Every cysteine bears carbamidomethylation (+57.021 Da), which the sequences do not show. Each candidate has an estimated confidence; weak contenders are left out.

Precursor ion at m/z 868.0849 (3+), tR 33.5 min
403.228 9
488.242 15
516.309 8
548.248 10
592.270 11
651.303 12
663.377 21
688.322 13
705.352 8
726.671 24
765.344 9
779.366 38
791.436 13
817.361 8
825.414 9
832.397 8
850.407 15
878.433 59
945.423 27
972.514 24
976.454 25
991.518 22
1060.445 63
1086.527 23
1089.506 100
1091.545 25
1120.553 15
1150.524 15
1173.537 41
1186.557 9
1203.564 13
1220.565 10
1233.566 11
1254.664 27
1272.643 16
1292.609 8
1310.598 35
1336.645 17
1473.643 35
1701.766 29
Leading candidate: EVPVPEHLDIYHLDQEAEPTDR
Confidence in the match: almost certain
Modified residues: none | Precursor mass error: -0.7 ppm | Bonds covered: 11 of 21 | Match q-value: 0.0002 | From protein: ABC transporter domain-containing protein (PPAR00522_LOCUS490, A0A7S0UP19) | Position in protein: 109-130 | Precursor neutral mass: 2601.233 Da
Matched peaks: y(18)(2+) 1089.506 | y(9) 1060.445 | y(10) 1173.537 | y(12) 1473.643 | y(11) 1310.598 | y(14) 1701.766 | y(8) 945.423 | y(16)(2+) 976.454 | y(4) 488.242 | y(6) 688.322 | int. PEHLD 592.270 | y(7) 817.361 | int. PEHLDI 705.352

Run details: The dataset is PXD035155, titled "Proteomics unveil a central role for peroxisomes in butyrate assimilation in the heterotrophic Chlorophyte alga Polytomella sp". The analysed material came from Polytomella sp. SAG 198.80. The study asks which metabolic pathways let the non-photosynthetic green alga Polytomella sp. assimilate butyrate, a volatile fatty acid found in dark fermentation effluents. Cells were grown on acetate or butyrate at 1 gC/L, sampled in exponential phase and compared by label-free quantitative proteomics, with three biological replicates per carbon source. Sample details: strain: SAG 198.80; material: cells; medium: HBP medium with butyrate (1 gC/L); time: exponential growth phase. Digested with trypsin. Data acquired on Q Exactive HF.